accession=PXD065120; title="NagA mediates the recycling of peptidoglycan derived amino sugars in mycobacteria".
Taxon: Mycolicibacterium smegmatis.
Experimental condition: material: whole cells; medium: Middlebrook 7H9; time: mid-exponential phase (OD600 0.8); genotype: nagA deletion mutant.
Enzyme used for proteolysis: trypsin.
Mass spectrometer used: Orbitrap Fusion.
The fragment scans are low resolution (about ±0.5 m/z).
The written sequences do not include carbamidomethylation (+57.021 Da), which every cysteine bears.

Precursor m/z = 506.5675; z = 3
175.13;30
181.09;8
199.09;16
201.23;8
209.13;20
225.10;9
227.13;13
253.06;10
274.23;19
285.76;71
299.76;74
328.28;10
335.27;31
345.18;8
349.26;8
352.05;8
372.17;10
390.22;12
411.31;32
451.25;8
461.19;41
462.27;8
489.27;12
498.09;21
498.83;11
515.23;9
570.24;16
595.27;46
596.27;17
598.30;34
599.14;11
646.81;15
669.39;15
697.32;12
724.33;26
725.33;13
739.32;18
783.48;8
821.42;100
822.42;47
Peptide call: HAHDHVPESGFER - very high, 99%
Mods: none; Molecular formula: C65H92N22O21; Theoretical neutral mass: 1516.6807 Da; Explained intensity: 57%; Bond coverage: 7 of 12; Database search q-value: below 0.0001; Order not shown by the fragments: H1-A2, H3-H5, S9-G10, F11-E12
Peak labels: 175.13 = y1, 451.25 = y3, 595.27 = y5, 724.33 = y6, 821.42 = y7, 411.31 = y7++, 209.13 = b2, 598.30 = b5, 299.76 = b5++, 697.32 = b6, 349.26 = b6++, 181.09 = a2, 570.24 = a5, 596.27 = y5 13C, 599.14 = b5 13C, 725.33 = y6 13C, 822.42 = y7 13C